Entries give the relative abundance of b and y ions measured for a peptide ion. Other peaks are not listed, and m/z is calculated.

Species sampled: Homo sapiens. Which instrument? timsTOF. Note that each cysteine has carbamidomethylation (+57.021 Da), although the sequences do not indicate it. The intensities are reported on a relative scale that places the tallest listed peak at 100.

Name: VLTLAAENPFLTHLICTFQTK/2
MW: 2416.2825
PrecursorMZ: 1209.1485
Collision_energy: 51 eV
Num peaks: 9
427.292 93 b4
498.329 70 b5
569.366 36 b6
624.335 40 y5
784.366 46 y6
812.451 100 b8
1010.534 44 y8
1147.593 25 y9
1248.641 31 y10

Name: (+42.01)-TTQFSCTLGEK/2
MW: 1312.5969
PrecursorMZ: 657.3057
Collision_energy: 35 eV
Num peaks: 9
373.172 34 b3
446.261 90 y4
520.240 55 b4
607.272 100 b5
707.339 61 y6
794.371 89 y7
868.351 20 b7
981.435 24 b8
1167.499 27 b10

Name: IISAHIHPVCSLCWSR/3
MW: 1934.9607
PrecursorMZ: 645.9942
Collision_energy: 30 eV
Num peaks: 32
227.175 73 b2
262.151 76 y2
361.176 70 y5^2
385.245 46 b4
386.727 51 b7^2
448.230 43 y3
484.707 61 y7^2
522.303 29 b5
534.242 45 y8^2
564.803 20 b10^2
582.768 41 y9^2
608.261 48 y4
608.319 80 b11^2
635.388 77 b6
651.298 80 y10^2
707.840 88 y11^2
721.345 48 y5
744.876 68 b13^2
772.446 65 b7
776.369 62 y12^2
808.377 40 y6
811.888 52 y13^2
837.916 55 b14^2
855.404 100 y14^2
881.432 24 b15^2
911.946 23 y15^2
968.408 67 y7
968.568 27 b9
1067.476 23 y8
1164.529 44 y9
1301.588 20 y10
1414.672 32 y11

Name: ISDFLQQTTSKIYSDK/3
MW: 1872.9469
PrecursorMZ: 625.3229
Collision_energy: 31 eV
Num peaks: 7
463.219 53 b4
625.319 100 y5
625.325 66 b11^2
706.375 46 y12^2
837.423 70 y14^2
880.939 45 y15^2
1249.642 40 b11

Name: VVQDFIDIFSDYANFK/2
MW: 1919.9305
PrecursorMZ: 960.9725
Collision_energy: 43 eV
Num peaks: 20
294.181 46 y2
327.203 43 b3
408.224 31 y3
442.230 57 b4
479.261 47 y4
589.298 69 b5
642.325 55 y5
702.382 86 b6
757.352 37 y6
817.409 37 b7
844.384 100 y7
930.493 14 b8
991.452 51 y8
1077.562 36 b9
1104.536 22 y9
1219.563 12 y10
1279.620 17 b11
1332.647 41 y11
1479.715 20 y12
1594.742 27 y13

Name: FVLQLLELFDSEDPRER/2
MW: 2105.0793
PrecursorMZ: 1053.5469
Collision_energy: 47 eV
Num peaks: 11
360.228 51 b3
557.315 100 y4
601.371 19 b5
843.497 31 b7
888.417 26 y7
956.582 23 b8
1003.444 24 y8
1150.512 17 y9
1263.596 26 y10
1549.778 16 b13
1618.807 29 y13

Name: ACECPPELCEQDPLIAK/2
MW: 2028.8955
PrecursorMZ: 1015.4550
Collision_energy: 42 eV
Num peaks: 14
331.234 26 y3
521.148 44 b4
541.371 27 y5
618.201 18 b5
656.398 28 y6
715.254 29 b6
784.456 100 y7
844.296 28 b7
913.499 19 y8
957.380 18 b8
1073.530 22 y9
1186.614 23 y10
1412.709 18 y12
1509.762 36 y13

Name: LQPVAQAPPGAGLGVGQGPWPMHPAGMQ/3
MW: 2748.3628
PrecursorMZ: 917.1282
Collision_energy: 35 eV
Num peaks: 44
242.150 34 b2
335.138 51 y3
339.203 43 b3
434.694 50 y8^2
438.271 32 b4
503.228 34 y5
509.308 53 b5
527.734 34 y9^2
576.260 64 y10^2
604.771 41 y11^2
637.367 100 b6
640.287 56 y6
668.800 58 y12^2
697.311 24 y13^2
708.404 80 b7
746.845 31 y14^2
771.328 21 y7
775.356 32 y15^2
805.457 40 b8
860.408 33 y17^2
868.380 92 y8
924.438 14 y19^2
972.964 33 y20^2
1021.490 74 y21^2
1030.568 41 b11
1054.460 19 y9
1057.009 66 y22^2
1087.589 45 b12
1124.078 38 b23^2
1151.512 34 y10
1156.557 35 y24^2
1200.674 22 b13
1208.123 34 b25^2
1208.534 38 y11
1236.634 38 b26^2
1254.617 69 y26^2
1257.695 15 b14
1302.154 44 b27^2
1336.593 48 y12
1356.763 45 b15
1393.614 17 y13
1413.785 17 b16
1541.844 41 b17
1549.704 24 y15

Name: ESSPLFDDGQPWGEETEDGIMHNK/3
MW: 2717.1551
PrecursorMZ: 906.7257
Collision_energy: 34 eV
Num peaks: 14
514.251 28 b5
680.296 67 y12^2
699.361 22 y6
773.336 67 y13^2
776.346 19 b7
821.862 100 y14^2
914.402 54 y16^2
943.430 56 y8
971.915 56 y17^2
1029.429 64 y18^2
1076.453 24 b10
1102.963 51 y19^2
1208.031 46 y21^2
1251.547 47 y22^2

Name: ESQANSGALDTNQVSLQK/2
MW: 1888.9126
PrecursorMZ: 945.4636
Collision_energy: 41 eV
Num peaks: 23
345.140 72 b3
388.255 87 y3
416.178 100 b4
475.287 52 y4
530.221 61 b5
574.356 27 y5
617.253 50 b6
702.414 69 y6
745.311 73 b8
816.457 42 y7
858.395 45 b9
917.505 24 y8
973.422 49 b10
1032.532 53 y9
1074.470 27 b11
1145.616 69 y10
1216.653 63 y11
1273.675 66 y12
1360.707 38 y13
1415.640 27 b14
1474.750 63 y14
1545.787 25 y15
1615.756 23 b16

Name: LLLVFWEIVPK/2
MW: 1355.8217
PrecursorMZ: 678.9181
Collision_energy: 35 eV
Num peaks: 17
227.175 80 b2
244.166 24 y2
340.259 61 b3
343.234 44 y3
439.328 24 b4
456.318 59 y4
585.361 53 y5
586.396 28 b5
771.440 59 y6
772.476 19 b6
901.518 16 b7
918.508 100 y7
1014.602 43 b8
1017.577 65 y8
1113.671 13 b9
1130.661 36 y9
1243.745 8 y10

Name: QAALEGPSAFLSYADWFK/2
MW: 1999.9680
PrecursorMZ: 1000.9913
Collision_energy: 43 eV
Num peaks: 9
271.140 81 b3
513.267 100 b5
570.288 88 b6
916.420 71 y7
972.479 86 b10
1029.504 39 y8
1176.572 74 y9
1247.609 37 y10
1488.716 41 y13

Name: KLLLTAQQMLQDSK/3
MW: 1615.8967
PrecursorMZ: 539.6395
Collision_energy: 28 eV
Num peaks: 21
234.145 46 y2
285.205 69 b5^2
295.661 73 y5^2
320.723 48 b6^2
349.172 43 y3
355.270 43 b3
361.181 39 y6^2
448.782 35 b8^2
468.354 75 b4
477.230 100 y4
514.302 27 b9^2
524.758 52 y9^2
569.402 82 b5
590.314 79 y5
640.439 67 b6
688.366 23 y12^2
721.355 68 y6
768.498 75 b7
849.413 31 y7
896.556 41 b8
1027.597 18 b9